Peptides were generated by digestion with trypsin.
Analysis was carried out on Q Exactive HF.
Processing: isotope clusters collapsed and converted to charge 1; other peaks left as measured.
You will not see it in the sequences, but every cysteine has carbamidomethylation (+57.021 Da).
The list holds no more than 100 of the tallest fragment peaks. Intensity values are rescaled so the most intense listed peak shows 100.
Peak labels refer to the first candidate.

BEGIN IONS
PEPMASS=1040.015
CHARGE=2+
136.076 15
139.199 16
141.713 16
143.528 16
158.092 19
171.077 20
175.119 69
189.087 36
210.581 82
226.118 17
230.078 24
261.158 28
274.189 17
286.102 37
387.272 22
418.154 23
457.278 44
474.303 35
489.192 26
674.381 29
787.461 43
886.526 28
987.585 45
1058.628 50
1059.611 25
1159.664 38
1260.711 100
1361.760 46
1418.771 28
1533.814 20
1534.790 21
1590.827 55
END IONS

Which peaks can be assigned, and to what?
y1 +R = 175.119, y2 +V = 274.189, y3 +I = 387.272, y4 +S = 474.303, y6 +AQ(deam) = 674.381, y7 +L = 787.461, y8 +V = 886.526, y9 +T = 987.585, y10 +A = 1058.628, y11 +T = 1159.664, y12 +T = 1260.711, y13 +T = 1361.760, y14 +G = 1418.771, y15 +D = 1533.814, y16 +G = 1590.827, b2 +TS = 189.087, b4 +DN = 418.154, b5 +A = 489.192, y1-NH3 = 158.092, y4-NH3 = 457.278, b2-H2O = 171.077, b3-H2O = 286.102, int DN = 230.078

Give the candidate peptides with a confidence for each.
TSDNAGDGTTTATVLAQ(deam)SIVR (confidence 95%)

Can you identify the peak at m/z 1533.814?
The ion y15 accounts for m/z 1533.814: the last 15 residues (DGTTTATVLAQSIVR), charge 1+.

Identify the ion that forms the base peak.
m/z 1260.711 represents y12, namely the last 12 residues (TTATVLAQSIVR), charge 1+.

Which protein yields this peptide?
Chaperonin GroEL (groEL, Q0KDR7), residues 81 to 101.